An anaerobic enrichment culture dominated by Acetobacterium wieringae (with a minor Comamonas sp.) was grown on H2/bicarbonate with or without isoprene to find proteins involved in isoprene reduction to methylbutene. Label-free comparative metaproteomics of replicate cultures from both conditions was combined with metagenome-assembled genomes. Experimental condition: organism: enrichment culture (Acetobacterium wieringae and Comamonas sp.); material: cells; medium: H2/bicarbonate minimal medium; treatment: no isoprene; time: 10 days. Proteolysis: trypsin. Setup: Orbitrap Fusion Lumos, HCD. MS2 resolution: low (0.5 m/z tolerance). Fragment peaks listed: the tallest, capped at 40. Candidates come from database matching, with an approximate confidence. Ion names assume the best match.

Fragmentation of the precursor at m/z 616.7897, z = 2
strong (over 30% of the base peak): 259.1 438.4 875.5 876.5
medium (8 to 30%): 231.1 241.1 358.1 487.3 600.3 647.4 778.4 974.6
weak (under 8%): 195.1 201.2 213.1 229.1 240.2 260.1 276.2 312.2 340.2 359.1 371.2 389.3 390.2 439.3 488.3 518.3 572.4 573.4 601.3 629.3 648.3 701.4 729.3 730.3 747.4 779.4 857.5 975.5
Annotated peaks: [(276.2, "y2"), (389.3, "y3"), (518.3, "y4"), (647.4, "y5"), (778.4, "y6"), (875.5, "y7"), (438.4, "y7^2"), (974.6, "y8"), (259.1, "b2"), (358.1, "b3"), (629.3, "y5-H2O"), (857.5, "y7-H2O"), (241.1, "b2-H2O"), (340.2, "b3-H2O"), (231.1, "a2"), (359.1, "b3 13C"), (648.3, "y5 13C"), (779.4, "y6 13C"), (876.5, "y7 13C"), (975.5, "y8 13C")]
Possible identities:
1. EEVPMEEIEK (near certain, 99%)
Modified residues: none; Precursor error: +0.5 ppm; Intensity explained: 81%; Backbone bonds with an ion: 7 of 9; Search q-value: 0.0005; Precursor neutral mass: 1231.565 Da